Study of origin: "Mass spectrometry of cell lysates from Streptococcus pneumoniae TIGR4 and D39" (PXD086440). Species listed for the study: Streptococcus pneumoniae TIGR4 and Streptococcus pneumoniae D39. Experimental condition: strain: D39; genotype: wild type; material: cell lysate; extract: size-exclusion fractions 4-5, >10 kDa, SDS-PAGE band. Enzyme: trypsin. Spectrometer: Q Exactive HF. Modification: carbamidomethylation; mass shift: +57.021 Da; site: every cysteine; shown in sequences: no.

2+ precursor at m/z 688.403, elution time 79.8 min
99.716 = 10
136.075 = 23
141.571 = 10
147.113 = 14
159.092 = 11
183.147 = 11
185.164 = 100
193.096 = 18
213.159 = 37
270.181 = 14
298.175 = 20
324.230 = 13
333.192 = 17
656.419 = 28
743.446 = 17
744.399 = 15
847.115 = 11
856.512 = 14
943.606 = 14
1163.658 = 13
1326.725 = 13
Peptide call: LVGYSISPILWK [0.99]
Formula: C68H106N14O16
Calculated mass: 1374.7911 Da
Share of listed intensity explained: 73%
From protein: DNA topoisomerase 1 (topA, A0A0H2ZPV8)
Taxon: Streptococcus pneumoniae
Residues the ladder does not order: L1-V2, Y4-I6, P8-L10
Fragment assignments: 136.075 immonium Y | 147.113 y1 | 159.092 immonium W | 185.164 a2 | 213.159 b2 | 270.181 b3 | 298.175 int. ISP | 324.230 int. PIL | 333.192 y2 | 656.419 y5 | 743.446 y6 | 1163.658 y10